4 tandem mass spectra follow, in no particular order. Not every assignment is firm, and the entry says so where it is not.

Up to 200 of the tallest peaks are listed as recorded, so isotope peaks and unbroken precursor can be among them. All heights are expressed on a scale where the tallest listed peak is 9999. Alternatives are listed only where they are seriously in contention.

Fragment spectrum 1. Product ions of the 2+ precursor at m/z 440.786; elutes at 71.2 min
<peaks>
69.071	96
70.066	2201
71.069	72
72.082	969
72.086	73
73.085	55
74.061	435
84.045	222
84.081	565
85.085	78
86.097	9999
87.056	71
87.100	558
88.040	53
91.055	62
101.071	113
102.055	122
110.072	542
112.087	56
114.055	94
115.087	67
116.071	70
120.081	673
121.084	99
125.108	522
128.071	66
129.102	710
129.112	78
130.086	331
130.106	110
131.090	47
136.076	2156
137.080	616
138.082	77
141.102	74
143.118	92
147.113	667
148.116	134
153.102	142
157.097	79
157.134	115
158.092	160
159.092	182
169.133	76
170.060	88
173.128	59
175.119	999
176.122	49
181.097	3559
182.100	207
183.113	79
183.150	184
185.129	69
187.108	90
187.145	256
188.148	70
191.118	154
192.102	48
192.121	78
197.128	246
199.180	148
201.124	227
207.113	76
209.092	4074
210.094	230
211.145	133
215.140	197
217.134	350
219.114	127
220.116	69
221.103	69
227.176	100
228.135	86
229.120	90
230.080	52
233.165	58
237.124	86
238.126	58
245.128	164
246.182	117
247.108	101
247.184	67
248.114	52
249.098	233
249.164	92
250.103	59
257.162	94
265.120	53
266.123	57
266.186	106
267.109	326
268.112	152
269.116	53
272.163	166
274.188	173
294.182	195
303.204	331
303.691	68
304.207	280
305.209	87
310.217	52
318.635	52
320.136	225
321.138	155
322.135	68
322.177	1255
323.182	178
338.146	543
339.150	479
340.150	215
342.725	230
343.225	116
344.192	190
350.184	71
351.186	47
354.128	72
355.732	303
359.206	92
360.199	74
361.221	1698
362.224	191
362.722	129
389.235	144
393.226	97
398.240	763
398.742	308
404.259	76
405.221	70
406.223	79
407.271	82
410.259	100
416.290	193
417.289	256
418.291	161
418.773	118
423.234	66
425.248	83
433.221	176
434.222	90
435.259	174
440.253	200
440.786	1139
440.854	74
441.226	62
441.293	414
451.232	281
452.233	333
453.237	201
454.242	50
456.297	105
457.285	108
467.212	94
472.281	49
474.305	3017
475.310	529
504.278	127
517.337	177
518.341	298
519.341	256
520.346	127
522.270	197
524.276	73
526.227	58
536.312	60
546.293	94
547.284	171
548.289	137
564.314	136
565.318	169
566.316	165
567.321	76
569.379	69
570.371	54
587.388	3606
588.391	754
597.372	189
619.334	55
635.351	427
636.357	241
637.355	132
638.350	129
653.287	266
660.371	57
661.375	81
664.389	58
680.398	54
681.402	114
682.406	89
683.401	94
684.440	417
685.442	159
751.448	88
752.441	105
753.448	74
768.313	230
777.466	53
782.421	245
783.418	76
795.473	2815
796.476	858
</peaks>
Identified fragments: y1 175.119, y2 274.188, y3 361.221, y4 474.305, y5 587.388, y6 684.440, y6^2+ 342.725, b2 197.128, b3 294.182, b4 407.271, y1-NH3 158.092, y2-NH3 257.162, y3-NH3 344.192, y4-H2O 456.297, y5-H2O 569.379, a2 169.133, a3 266.186, parent^2+ 440.786, int T(-18.01)P-CO 153.102, int LS-CO 173.128, int T(-18.01)P 181.097, int LS-H2O 183.113, int PL-CO 183.150, int SV 187.108, int LL-CO 199.180, int LS 201.124, int PL 211.145, int LL 227.176, imm. P 70.066, imm. V 72.082, imm. L/I 86.097, imm. R-NH3 112.087, imm. R 129.112, imm. P M+1 71.069, imm. V M+1 73.085, imm. L/I M+1 87.100, y1 M+1 176.122, int T(-18.01)P M+1 182.100, y6^2+ M+1 343.225, y3 M+1 362.224, y4 M+1 475.310, y5 M+1 588.391, y6 M+1 685.442
Candidate peptides:
  LT(-18.01)PLLSVR [0.85]
Theoretical neutral mass: 879.5542 Da; Bonds covered: 6 of 7; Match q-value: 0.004

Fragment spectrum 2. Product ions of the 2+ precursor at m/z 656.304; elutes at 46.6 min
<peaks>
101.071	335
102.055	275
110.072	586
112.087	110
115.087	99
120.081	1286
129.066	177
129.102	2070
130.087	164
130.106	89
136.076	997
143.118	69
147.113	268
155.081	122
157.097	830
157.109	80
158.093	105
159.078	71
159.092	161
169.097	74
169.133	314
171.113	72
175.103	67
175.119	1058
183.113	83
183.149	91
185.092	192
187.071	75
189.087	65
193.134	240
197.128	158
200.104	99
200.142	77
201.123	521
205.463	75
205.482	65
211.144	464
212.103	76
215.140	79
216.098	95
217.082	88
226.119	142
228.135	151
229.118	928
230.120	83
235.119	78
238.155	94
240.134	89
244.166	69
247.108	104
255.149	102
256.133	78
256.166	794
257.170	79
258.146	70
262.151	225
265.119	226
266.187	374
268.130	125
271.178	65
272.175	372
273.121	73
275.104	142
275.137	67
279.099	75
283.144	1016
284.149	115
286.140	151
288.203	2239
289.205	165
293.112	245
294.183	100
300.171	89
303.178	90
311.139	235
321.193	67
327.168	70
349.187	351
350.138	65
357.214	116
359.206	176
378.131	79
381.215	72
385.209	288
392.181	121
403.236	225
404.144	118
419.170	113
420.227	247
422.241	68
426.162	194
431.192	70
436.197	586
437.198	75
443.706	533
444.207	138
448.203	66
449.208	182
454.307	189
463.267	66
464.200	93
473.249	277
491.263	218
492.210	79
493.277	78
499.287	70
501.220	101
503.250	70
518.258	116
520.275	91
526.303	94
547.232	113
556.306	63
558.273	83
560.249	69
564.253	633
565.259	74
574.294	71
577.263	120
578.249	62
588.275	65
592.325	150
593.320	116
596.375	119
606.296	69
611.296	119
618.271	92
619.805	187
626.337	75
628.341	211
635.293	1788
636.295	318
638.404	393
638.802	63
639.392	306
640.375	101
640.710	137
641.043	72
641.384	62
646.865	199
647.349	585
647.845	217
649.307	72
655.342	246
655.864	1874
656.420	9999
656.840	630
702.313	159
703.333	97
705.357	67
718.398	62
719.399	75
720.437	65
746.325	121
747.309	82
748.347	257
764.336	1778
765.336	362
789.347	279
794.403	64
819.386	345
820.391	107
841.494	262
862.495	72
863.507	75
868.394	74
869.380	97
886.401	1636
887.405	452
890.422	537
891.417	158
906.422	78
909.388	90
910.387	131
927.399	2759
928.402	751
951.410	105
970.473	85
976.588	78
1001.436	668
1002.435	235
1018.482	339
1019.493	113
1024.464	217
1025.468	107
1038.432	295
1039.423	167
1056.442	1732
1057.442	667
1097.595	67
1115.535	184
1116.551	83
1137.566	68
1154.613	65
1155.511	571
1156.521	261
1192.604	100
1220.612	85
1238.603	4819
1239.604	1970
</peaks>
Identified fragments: y1 175.119, y2 262.151, y3 436.197, y4 564.253, y5 635.293, y6 764.336, y7 927.399, y7^2+ 464.200, y8 1056.442, y9 1155.511, b2 157.097, b3 256.166, b4 385.209, b7 748.347, y1-H2O 157.109, y1-NH3 158.093, y3-NH3 419.170, y4-NH3 547.232, y5-NH3 618.271, y6-H2O 746.325, y6-NH3 747.309, y7-H2O 909.388, y8-H2O 1038.432, b3-H2O 238.155, a2 129.102, a4 357.214, int VEY 392.181, int YEAQ 492.210, imm. Q 101.071, imm. E 102.055, imm. R-NH3 112.087, imm. Y 136.076, a2 M+1 130.106, b3 M+1 257.170, y3 M+1 437.198, y4 M+1 565.259, y5 M+1 636.295, y6 M+1 765.336, y7 M+1 928.402, y8 M+1 1057.442, y9 M+1 1156.521
Candidate peptides:
  GVVEYEAQC(+71.04)SR [0.90]
Theoretical neutral mass: 1310.5925 Da; Bonds covered: 9 of 10; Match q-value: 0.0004

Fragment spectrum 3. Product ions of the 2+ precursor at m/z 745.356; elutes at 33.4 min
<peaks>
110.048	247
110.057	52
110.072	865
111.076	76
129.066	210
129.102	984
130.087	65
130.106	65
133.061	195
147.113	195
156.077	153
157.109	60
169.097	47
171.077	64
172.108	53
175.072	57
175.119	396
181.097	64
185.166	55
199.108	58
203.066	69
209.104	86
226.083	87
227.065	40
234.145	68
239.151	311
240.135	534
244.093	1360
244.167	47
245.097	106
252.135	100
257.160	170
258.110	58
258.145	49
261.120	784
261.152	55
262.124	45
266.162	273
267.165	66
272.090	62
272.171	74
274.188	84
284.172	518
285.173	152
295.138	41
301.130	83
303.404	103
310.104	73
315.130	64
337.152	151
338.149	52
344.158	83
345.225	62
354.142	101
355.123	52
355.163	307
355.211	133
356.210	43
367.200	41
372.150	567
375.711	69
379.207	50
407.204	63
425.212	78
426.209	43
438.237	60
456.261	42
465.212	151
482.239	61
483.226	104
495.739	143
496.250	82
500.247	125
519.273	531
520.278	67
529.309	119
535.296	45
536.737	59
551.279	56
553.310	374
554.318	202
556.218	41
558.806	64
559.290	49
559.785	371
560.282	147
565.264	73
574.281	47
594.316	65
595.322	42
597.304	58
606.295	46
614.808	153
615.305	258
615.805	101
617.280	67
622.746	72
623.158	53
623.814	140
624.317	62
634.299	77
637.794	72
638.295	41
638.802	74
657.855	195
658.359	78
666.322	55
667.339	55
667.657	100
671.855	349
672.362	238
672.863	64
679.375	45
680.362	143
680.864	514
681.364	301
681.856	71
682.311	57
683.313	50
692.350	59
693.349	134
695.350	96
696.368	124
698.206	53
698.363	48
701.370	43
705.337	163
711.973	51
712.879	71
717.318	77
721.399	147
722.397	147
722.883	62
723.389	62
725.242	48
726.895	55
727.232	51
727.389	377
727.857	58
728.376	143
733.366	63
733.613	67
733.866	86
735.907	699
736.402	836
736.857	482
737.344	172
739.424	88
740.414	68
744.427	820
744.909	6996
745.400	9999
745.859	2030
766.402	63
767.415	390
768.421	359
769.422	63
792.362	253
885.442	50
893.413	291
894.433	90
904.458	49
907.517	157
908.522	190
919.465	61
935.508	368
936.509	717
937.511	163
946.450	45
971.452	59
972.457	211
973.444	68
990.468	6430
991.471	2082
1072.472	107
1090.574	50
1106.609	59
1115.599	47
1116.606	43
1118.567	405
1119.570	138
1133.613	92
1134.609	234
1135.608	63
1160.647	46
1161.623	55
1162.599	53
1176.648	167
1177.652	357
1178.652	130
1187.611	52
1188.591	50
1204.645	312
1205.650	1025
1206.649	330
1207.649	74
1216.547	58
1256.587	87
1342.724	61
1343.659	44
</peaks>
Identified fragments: y1 175.119, y2 274.188, y3 345.225, y4 519.273, y5 634.299, y6 705.337, y7 792.362, y8 893.413, y9 990.468, y9^2+ 495.739, y10 1118.567, y10^2+ 559.785, y11^2+ 623.814, b2 129.066, b3 244.093, b4 372.150, b5 500.247, b6 597.304, b10 971.452, y1-H2O 157.109, y2-NH3 257.160, y9-H2O 972.457, y9-NH3 973.444, y11-H2O^2+ 614.808, y11-NH3^2+ 615.305, b3-H2O 226.083, b4-H2O 354.142, b4-NH3 355.123, b5-H2O 482.239, b5-NH3 483.226, a4 344.158, int PT-H2O 181.097, int PT 199.108, int ADQ 315.130, b3 M+1 245.097, y4 M+1 520.278, y10^2+ M+1 560.282, y11-NH3^2+ M+1 615.805, y11^2+ M+1 624.317, y9 M+1 991.471, y10 M+1 1119.570
Candidate peptides:
  GADQKPTSADC(+71.04)AVR [0.75]

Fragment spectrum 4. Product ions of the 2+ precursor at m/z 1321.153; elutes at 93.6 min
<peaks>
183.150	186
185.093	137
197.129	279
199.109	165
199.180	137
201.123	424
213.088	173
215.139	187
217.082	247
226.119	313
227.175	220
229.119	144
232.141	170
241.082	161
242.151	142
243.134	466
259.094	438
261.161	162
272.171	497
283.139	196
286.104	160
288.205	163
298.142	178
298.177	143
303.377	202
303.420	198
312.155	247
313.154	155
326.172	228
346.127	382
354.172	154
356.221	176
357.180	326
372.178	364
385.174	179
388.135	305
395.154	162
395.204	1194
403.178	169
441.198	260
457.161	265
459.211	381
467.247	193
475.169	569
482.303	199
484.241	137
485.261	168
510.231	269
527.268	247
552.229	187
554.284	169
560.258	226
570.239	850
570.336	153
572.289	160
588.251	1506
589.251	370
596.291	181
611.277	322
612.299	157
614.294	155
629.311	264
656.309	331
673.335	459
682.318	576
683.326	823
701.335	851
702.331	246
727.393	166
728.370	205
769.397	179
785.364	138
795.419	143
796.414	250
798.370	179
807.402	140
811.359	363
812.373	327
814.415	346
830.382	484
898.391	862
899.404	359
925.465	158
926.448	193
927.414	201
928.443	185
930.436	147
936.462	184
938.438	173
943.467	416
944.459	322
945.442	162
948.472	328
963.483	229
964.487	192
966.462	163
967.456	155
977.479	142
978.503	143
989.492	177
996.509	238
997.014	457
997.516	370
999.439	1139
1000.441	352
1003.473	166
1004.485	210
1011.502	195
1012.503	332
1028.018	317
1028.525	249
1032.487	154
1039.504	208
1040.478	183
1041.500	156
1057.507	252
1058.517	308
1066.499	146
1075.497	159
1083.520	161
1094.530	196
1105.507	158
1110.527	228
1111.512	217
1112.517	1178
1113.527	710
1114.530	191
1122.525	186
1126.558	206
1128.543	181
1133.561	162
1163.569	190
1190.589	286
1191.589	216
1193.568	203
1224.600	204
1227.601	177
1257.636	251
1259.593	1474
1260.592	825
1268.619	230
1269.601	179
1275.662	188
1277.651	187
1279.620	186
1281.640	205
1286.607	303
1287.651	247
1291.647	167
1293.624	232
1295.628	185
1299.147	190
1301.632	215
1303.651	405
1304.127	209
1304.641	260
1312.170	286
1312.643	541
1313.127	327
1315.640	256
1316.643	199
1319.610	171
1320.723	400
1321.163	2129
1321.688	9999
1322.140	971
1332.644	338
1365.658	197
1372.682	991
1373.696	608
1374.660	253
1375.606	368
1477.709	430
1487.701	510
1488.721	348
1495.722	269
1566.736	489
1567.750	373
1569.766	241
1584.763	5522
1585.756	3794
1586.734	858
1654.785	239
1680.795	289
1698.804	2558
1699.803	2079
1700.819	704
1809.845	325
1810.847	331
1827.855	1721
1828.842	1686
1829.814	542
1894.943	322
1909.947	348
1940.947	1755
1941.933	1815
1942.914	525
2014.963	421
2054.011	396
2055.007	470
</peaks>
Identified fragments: y3 441.198, y12 1584.763, y13 1698.804, b2 243.134, b3 372.178, b4 485.261, b5 572.289, b8 943.467, b16^2+ 966.462, y18-H2O^2+ 1126.558, b4-H2O 467.247, b8-H2O 925.465, b8-NH3 926.448, b9-H2O 1039.504, a2 215.139, int NAP 283.139, int EELS 459.211, y12 M+1 1585.756, y13 M+1 1699.803, y13 M+2 1700.819
Candidate peptides:
  LEELSDQKNAPYQHMFRLCYR [0.30]

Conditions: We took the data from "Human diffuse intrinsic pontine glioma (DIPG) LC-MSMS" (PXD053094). Taxonomy: Homo sapiens. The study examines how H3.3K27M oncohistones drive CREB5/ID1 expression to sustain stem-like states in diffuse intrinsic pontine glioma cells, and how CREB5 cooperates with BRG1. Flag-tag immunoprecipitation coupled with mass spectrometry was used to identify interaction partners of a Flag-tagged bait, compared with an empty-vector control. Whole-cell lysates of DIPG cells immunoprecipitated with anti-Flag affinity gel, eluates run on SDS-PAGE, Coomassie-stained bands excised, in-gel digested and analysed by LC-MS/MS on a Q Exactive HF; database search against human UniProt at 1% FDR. Recorded for this sample: material: anti-Flag immunoprecipitate from whole-cell lysate; extract: Flag affinity pull-down, SDS-PAGE gel bands. Enzyme: trypsin. The fragmentation method was HCD, and the measurements were made on Q Exactive HF.